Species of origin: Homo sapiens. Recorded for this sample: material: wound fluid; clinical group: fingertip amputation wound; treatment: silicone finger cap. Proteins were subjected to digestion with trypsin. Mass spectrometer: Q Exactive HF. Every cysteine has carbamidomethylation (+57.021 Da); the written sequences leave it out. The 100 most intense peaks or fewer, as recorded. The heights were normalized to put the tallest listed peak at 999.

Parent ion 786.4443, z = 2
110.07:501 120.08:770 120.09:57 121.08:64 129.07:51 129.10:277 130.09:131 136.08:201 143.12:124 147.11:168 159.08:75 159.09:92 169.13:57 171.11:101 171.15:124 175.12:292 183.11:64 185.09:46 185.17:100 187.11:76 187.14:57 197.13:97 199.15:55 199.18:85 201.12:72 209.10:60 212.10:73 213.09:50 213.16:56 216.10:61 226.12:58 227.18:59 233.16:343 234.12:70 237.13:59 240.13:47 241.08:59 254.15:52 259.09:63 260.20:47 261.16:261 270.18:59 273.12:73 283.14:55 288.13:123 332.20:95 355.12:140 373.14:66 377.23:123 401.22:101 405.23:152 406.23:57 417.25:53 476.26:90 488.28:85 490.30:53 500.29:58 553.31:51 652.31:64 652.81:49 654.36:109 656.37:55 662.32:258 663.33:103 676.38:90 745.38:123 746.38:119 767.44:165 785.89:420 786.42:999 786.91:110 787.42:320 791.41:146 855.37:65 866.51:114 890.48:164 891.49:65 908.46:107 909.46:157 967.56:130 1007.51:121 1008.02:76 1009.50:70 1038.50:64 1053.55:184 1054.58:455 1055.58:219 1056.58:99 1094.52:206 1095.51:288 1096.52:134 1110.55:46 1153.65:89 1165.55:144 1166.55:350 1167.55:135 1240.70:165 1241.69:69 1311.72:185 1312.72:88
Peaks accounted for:
* 175.12 = y1
* 553.31 = y4
* 654.36 = y5
* 767.44 = y6
* 866.51 = y7
* 967.56 = y8
* 1054.58 = y9
* 1153.65 = y10
* 1240.70 = y11
* 1311.72 = y12
* 656.37 = y12²⁺
* 261.16 = b2
* 332.20 = b3
* 401.22 = b4-H2O
* 500.29 = b5-H2O
* 233.16 = a2
* 120.08 = immonium F
* 136.08 = immonium Y
* 121.08 = immonium F iso1
* 1055.58 = y9 iso1
* 1056.58 = y9 iso2
* 1241.69 = y11 iso1
* 1312.72 = y12 iso1
Call: FLASVSTVLTSKYR
How sure: 99%
Other candidates: none in contention
PTMs: none | Chemical formula: C72H118N18O21 | Mass error: +1.4 ppm | Share of listed intensity explained: 30% | Bond coverage: 10 of 13 | Protein match: Hemoglobin subunit alpha (HBA1, P69905) | Organism: Homo sapiens | Order taken from the database: F1-L2, S11-Y13